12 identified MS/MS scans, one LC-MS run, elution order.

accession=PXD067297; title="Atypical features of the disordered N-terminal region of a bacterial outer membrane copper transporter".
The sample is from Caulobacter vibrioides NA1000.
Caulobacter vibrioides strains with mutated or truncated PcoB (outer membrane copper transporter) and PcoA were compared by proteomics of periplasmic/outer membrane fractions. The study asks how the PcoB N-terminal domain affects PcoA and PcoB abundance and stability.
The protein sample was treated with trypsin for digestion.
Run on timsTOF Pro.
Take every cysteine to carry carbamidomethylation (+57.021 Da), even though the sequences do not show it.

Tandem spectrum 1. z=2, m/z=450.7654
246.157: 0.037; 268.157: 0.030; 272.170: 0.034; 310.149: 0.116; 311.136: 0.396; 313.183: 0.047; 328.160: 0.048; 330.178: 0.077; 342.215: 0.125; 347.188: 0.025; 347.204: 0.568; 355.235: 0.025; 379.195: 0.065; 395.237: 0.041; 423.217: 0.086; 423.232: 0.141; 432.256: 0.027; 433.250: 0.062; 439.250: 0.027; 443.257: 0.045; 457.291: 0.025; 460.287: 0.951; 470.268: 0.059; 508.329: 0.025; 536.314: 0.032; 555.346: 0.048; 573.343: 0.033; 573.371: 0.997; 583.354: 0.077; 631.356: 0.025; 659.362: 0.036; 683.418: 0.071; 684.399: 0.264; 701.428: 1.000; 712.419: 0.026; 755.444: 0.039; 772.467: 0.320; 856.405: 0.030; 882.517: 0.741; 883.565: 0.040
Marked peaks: 246.16 [y_2], 310.15 [b_3-H2O], 311.14 [b_3-NH3], 328.16 [b_3], 330.18 [y_3-NH3], 342.22 [y_6-H2O²⁺], 347.20 [y_3], 355.24 [int(QLI)], 423.23 [b_4-H2O], 443.26 [y_4-NH3], 460.29 [y_4], 536.31 [b_5-H2O], 573.37 [y_5], 683.42 [y_6-H2O], 684.40 [y_6-NH3], 701.43 [y_6], 755.44 [y_7-NH3], 772.47 [y_7]
Call: QAQLITAR (confident, 99%)
Chemical formula: C38H69N13O12
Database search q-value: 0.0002

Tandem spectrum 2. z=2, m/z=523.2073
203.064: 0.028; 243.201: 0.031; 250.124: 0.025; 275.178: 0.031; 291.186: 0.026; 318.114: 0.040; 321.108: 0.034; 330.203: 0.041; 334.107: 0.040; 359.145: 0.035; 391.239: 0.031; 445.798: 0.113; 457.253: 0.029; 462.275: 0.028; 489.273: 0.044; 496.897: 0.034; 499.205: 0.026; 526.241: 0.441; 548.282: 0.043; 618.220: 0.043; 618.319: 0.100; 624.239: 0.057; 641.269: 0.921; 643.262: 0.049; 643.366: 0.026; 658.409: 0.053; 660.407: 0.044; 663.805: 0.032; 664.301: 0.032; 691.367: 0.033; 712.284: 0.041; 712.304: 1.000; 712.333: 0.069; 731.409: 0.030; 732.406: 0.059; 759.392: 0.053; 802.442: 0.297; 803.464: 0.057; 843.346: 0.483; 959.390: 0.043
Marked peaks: 203.06 [b_2], 334.11 [b_3], 526.24 [y_4], 624.24 [y_5-NH3], 641.27 [y_5], 712.30 [y_6], 843.35 [y_7]
Call: SDMADGYMR (confident, 99%)
Chemical formula: C41H64N12O16S2
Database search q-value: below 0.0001

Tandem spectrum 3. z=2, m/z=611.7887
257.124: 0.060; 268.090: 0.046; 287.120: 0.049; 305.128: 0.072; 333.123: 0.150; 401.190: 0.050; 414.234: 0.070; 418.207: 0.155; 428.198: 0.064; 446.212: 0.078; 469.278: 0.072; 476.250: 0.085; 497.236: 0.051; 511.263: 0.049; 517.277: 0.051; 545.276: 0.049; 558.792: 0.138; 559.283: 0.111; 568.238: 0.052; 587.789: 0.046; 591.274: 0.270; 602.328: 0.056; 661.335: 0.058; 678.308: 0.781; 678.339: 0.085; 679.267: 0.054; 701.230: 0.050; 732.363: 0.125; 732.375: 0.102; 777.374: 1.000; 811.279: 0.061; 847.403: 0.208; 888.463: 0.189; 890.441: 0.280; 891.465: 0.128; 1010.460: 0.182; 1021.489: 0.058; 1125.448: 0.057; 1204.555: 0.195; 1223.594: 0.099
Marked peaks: 305.13 [a_4], 333.12 [b_4], 428.20 [b_5-H2O], 446.21 [b_5], 476.25 [y_4], 517.28 [a_6], 545.28 [b_6], 591.27 [y_5], 678.31 [y_6], 777.37 [y_7], 1021.49 [y_9]
Call: GSGMIVSDAETR (confident, 99%)
Chemical formula: C48H83N15O20S
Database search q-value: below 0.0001
Apparently also in the isolation window: VDYDASCAVPK, charge 2, m/z 612.78; its peaks: 661.34 [y_6], 732.38 [y_7], 847.40 [y_8], 1010.46 [y_9]

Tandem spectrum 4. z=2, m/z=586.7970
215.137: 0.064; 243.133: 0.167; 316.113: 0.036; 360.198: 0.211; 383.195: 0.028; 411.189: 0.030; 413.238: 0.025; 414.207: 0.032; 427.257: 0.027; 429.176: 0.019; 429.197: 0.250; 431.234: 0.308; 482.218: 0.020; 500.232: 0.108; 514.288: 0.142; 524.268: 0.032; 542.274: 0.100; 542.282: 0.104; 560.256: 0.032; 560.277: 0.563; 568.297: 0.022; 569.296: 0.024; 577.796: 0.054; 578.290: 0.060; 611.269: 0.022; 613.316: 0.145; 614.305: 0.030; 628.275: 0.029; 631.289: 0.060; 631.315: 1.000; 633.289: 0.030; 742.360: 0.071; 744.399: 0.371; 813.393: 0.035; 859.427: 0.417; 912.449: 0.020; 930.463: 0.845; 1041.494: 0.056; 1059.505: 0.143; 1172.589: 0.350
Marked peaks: 215.14 [a_2], 243.13 [b_2], 316.11 [int(EAD)], 360.20 [y_4], 411.19 [b_4-H2O], 414.21 [y_5-NH3], 429.20 [b_4], 431.23 [y_5], 514.29 [a_5], 524.27 [b_5-H2O], 542.28 [b_5], 560.28 [y_6], 577.80 [prec-H2O²⁺], 578.29 [prec-NH3²⁺], 613.32 [b_6], 631.32 [y_7], 742.36 [b_7], 744.40 [y_8], 813.39 [b_8], 859.43 [y_9], 912.45 [y_10-H2O], 930.46 [y_10], 1041.49 [y_11-H2O], 1059.51 [y_11], 1172.59 [prec]
Call: LEADLAEAGAGR (confident, 99%)
Chemical formula: C48H81N15O19
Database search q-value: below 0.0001

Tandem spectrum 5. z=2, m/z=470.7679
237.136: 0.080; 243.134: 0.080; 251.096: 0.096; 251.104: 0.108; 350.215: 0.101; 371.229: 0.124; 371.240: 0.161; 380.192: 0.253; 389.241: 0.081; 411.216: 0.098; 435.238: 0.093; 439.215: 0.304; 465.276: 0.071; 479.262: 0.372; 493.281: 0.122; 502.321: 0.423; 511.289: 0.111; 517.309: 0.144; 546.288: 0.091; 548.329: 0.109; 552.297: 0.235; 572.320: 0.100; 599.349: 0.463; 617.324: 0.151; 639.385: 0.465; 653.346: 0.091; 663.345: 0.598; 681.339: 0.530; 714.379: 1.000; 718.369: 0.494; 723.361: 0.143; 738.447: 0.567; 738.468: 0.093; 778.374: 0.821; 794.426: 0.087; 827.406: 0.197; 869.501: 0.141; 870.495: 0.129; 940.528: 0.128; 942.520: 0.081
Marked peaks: 371.23 [y_3-H2O], 380.19 [int(HIE)], 389.24 [y_3], 411.22 [a_4], 439.22 [b_4], 479.26 [int(VHIE)], 493.28 [int(HIEL)], 502.32 [y_4], 552.30 [b_5], 639.39 [y_5], 653.35 [a_6], 681.34 [b_6], 738.45 [y_6], 794.43 [b_7], 869.50 [y_7], 940.53 [prec]
Call: AMVHIELK (confident, 99%)
Chemical formula: C42H73N11O11S
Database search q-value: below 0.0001

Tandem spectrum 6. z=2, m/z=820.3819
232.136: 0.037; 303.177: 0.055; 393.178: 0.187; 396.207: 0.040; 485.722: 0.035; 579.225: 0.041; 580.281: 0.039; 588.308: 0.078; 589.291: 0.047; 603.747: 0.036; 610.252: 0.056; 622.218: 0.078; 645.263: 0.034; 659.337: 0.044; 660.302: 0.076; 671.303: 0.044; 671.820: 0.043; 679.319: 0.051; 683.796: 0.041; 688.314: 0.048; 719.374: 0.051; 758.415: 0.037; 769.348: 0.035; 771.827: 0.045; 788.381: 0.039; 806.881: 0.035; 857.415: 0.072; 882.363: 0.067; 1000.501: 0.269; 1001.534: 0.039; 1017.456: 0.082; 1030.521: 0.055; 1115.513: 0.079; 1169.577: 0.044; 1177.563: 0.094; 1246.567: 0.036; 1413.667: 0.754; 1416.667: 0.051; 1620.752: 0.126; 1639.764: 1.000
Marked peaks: 303.18 [y_3], 580.28 [y_13-H2O²⁺], 588.31 [y_6], 610.25 [b_5], 659.34 [y_7], 758.42 [y_8], 882.36 [b_9], 1030.52 [y_12], 1177.56 [y_13], 1639.76 [prec]
Call: ADLYM(ox)GSGAVAGVEAGR (fairly confident, 90%)
Chemical formula: C68H110N20O25S
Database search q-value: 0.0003

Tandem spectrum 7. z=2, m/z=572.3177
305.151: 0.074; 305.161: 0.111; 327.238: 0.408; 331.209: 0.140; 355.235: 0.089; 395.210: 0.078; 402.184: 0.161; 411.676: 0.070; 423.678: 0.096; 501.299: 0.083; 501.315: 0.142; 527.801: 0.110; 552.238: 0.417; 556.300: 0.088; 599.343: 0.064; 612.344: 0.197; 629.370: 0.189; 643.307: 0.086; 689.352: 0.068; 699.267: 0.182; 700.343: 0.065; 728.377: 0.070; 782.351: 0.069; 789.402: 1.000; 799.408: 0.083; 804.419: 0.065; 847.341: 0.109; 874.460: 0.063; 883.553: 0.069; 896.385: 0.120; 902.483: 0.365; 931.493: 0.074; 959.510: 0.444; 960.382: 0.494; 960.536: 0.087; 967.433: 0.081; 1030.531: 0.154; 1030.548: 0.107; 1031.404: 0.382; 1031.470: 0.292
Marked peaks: 327.24 [a_4], 331.21 [y_3], 355.24 [b_4], 395.21 [y_7²⁺], 402.18 [int(ICQ)], 501.32 [y_5], 612.34 [y_6-NH3], 629.37 [y_6], 700.34 [b_7], 789.40 [y_7], 902.48 [y_8], 959.51 [y_9], 1030.55 [y_10]
Call: LAGICQGIVGR (confident, 99%)
Chemical formula: C48H86N16O14S
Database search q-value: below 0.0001

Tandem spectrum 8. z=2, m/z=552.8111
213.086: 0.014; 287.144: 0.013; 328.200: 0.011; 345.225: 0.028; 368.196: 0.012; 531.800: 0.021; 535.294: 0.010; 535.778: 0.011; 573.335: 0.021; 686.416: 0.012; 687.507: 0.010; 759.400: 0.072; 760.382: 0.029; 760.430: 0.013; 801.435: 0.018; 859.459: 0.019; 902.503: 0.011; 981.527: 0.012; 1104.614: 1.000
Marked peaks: 287.14 [b_2-NH3], 328.20 [y_3-NH3], 345.23 [y_3], 573.34 [y_5], 686.42 [y_6], 760.38 [b_6], 801.44 [y_7], 859.46 [b_7], 1104.61 [prec]
Call: FRDLLDVAR (fairly confident, 90%)
Chemical formula: C49H81N15O14
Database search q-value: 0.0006

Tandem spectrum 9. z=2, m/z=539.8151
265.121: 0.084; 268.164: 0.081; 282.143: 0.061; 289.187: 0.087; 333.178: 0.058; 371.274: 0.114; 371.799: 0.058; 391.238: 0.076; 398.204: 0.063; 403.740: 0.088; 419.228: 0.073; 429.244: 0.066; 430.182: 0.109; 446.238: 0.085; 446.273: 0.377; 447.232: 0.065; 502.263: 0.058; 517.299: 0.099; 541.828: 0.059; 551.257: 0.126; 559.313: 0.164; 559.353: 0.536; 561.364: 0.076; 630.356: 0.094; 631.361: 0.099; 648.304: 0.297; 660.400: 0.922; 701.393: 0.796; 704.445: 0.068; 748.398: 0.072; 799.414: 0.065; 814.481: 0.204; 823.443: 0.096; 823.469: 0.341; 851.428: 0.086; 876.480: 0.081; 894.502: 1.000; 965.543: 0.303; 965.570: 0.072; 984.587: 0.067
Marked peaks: 419.23 [b_4], 429.24 [y_4-NH3], 446.27 [y_4], 502.26 [b_5-H2O], 559.35 [y_5], 660.40 [y_6], 823.47 [y_7], 876.48 [y_8-H2O], 894.50 [y_8], 965.54 [y_9]
Call: LAAYTLGLTR (confident, 99%)
Chemical formula: C49H83N13O14
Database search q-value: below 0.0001

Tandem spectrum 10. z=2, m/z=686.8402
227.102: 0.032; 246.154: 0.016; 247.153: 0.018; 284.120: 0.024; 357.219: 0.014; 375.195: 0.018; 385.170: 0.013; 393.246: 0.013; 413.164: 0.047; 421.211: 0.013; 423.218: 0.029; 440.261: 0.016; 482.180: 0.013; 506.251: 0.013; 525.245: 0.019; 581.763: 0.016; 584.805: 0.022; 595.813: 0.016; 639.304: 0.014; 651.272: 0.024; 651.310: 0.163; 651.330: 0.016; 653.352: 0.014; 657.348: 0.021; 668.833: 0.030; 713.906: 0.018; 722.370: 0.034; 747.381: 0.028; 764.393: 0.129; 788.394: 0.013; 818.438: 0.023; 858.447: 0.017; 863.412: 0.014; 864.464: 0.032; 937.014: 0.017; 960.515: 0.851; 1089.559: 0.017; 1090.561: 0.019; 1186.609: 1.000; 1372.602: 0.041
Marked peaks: 227.10 [int(EP)], 246.15 [y_2], 284.12 [b_3], 375.20 [y_3], 385.17 [a_4], 413.16 [b_4], 584.81 [y_10-H2O²⁺], 651.31 [y_5], 722.37 [b_7], 747.38 [y_6-NH3], 764.39 [y_6], 960.52 [y_8], 1089.56 [y_9], 1090.56 [y_9 iso1], 1186.61 [y_10]
Call: GEPEPVIFEEAR (confident, 99%)
Chemical formula: C61H93N15O21
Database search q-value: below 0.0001

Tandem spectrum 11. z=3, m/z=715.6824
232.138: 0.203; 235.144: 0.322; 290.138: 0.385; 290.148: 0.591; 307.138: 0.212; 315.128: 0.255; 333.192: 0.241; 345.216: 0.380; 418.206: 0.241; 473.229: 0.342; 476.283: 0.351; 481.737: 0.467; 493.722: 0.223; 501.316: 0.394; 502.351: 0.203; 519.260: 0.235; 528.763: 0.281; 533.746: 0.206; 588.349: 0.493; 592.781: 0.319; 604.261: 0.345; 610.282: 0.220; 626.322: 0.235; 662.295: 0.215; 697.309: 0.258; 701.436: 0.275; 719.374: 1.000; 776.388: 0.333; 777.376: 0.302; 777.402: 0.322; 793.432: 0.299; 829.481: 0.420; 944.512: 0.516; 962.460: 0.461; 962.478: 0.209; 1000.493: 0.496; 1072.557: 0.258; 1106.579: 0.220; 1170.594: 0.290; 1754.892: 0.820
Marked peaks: 473.23 [y_9-NH3²⁺], 476.28 [y_4], 481.74 [y_9²⁺], 533.75 [b_10-H2O²⁺], 719.37 [y_7], 776.39 [y_8], 962.48 [y_9], 1754.89 [y_17]
Call: FDQGAVTHEVVWGGDASITR (fairly confident, 90%)
Chemical formula: C94H141N27O31
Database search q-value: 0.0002

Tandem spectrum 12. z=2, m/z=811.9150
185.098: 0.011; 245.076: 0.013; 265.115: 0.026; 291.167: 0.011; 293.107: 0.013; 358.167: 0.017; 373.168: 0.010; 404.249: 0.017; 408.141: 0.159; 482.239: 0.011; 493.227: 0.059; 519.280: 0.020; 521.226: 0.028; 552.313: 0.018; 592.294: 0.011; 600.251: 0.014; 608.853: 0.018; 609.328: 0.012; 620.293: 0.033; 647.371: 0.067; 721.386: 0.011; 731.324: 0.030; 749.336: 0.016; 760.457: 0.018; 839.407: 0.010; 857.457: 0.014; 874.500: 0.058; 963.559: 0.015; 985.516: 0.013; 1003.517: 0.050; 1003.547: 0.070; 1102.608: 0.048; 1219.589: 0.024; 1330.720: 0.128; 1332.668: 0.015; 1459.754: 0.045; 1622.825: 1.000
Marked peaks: 265.12 [a_2], 291.17 [y_3], 404.25 [y_4], 408.14 [b_3], 493.23 [a_4], 519.28 [y_5], 521.23 [b_4], 592.29 [a_5], 620.29 [b_5], 647.37 [y_6], 721.39 [y_13-H2O²⁺], 731.32 [b_6-H2O], 749.34 [b_6], 760.46 [y_7], 874.50 [y_8], 1003.55 [y_9], 1102.61 [y_10], 1219.59 [b_10], 1330.72 [y_12], 1332.67 [b_11], 1459.75 [y_13], 1622.83 [prec]
Call: YEDIVENLKDLGSK (confident, 99%)
Chemical formula: C71H115N17O26
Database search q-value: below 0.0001